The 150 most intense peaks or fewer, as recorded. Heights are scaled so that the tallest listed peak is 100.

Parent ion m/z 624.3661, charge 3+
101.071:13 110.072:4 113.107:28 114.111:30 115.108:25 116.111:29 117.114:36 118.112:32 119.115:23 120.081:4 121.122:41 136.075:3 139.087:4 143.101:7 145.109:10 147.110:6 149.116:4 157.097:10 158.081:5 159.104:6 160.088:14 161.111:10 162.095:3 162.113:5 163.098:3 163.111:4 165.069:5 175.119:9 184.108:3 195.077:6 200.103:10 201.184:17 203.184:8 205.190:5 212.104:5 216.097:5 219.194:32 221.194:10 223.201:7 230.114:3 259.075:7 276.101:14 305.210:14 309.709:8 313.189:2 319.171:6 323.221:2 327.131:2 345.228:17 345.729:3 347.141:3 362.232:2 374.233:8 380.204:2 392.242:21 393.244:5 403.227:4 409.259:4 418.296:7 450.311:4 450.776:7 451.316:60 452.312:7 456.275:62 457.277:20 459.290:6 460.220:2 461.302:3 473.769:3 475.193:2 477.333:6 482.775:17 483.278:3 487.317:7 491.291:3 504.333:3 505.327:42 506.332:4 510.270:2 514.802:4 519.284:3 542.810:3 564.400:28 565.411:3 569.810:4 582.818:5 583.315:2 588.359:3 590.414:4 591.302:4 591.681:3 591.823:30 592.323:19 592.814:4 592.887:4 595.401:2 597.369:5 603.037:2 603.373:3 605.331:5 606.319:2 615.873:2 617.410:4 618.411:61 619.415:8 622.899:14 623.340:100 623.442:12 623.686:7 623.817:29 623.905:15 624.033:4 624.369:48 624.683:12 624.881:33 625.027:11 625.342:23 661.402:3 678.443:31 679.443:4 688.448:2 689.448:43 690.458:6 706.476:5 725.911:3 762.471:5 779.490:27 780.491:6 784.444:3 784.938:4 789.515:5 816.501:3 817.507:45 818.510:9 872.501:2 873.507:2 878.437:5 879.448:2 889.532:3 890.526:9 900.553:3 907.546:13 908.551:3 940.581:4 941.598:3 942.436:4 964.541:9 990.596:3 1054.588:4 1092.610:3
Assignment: (itraq8)-SILAQM(ox)QTNLK(itraq8), near certain
Chemical formula: C67[13C]14H143N21[15N]2O24S | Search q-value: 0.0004 | Organism: Phaeodactylum tricornutum | Order not shown by the fragments: none
Annotated peaks: 101.071: immonium Q | 113.107: reporter ion | 114.111: reporter ion | 115.108: reporter ion | 116.111: reporter ion | 117.114: reporter ion | 118.112: reporter ion | 119.115: reporter ion | 121.122: reporter ion | 200.103: internal-AQ | 212.104: internal-QT-H2O | 216.097: internal-TN | 230.114: internal-QT | 276.101: internal-QM(ox) | 305.210: cleaved tag | 392.242: b1 | 393.244: b1 M+1 | 451.316: y1 | 460.220: internal-LAQM(ox) | 475.193: internal-AQM(ox)Q | 477.333: a2 | 487.317: b2-H2O | 505.327: b2 | 506.332: b2 M+1 | 519.284: y6-NH3^2+ | 564.400: y2 | 582.818: y7-H2O^2+ | 583.315: y7-H2O^2+ M+1 | 590.414: a3 | 591.823: y7^2+ | 592.323: y7^2+ M+1 | 603.037: precursor-CH4SO^3+ | 603.373: precursor-CH4SO^3+ M+1 | 618.411: b3 | 619.415: b3 M+1 | 624.369: precursor^3+ | 678.443: y3 | 679.443: y3 M+1 | 689.448: b4 | 762.471: y4-NH3 | 779.490: y4 | 780.491: y4 M+1 | 789.515: a5 | 817.507: b5 | 818.510: b5 M+1 | 889.532: y5-H2O | 890.526: y5-NH3 | 907.546: y5 | 908.551: y5 M+1 | 964.541: b6 | 1054.588: y6

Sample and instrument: Sample: Phaeodactylum tricornutum. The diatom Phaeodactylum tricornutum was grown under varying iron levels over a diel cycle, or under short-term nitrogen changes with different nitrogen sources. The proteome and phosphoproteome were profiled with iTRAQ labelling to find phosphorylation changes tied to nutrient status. Sample details: material: cells. The protease here was trypsin. Instrument = LTQ Orbitrap Velos.